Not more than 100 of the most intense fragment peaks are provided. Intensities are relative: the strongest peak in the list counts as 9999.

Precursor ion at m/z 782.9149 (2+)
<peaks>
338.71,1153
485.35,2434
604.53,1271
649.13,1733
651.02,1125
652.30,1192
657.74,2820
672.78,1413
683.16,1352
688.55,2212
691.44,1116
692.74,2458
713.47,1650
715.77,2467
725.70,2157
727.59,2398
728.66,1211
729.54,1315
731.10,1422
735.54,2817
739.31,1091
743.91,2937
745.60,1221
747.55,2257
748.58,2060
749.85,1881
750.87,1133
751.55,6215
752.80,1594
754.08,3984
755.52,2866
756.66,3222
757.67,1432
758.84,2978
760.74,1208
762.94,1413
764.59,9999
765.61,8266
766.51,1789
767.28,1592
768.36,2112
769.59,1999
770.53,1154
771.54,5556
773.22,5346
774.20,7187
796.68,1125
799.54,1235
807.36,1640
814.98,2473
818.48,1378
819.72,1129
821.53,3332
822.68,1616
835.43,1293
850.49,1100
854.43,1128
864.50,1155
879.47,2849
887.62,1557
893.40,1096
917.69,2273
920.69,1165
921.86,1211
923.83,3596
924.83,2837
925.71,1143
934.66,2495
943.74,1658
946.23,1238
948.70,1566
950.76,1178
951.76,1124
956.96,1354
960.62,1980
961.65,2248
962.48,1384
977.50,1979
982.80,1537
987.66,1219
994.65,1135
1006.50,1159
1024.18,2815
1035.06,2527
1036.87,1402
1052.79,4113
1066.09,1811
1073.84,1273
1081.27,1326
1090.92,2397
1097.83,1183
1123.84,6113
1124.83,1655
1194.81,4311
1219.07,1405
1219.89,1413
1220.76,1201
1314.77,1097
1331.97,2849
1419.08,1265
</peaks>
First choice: SGLLAAETAFEQLSK
Reliability: high
Molecular formula: C69H113N17O24
Precursor mass error: +0.5 ppm
Intensity explained: 23%
Bonds covered: 9 of 14
Protein: Electron transfer flavoprotein-ubiquinone oxidoreductase (SELMODRAFT_150233, D8RV80)
Taxon: Selaginella moellendorffii
Peak annotations:
774.20	precursor-H2O^2+
751.55	y6
1123.84	y10
1194.81	y11
1052.79	y9
923.83	y8
1331.97	b13
1090.92	b11
961.65	b10
725.70	b8-H2O
943.74	b10-H2O
1124.83	y10 13C
962.48	b10 13C
604.53	y5
1419.08	b14
796.68	b9-H2O

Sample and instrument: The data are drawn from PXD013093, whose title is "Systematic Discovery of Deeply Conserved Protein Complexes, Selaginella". Derived from Selaginella moellendorffii. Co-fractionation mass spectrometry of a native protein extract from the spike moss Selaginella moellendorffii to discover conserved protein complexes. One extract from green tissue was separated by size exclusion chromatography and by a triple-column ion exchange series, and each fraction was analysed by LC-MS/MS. Sample details: run type: fraction series; material: green tissue; extract: native protein extract, size exclusion chromatography; fraction: SEC fraction 03. The peptides come from proteins digested with trypsin. Analysis was carried out on Orbitrap Fusion Lumos. The fragment scans are low resolution (about ±0.5 m/z).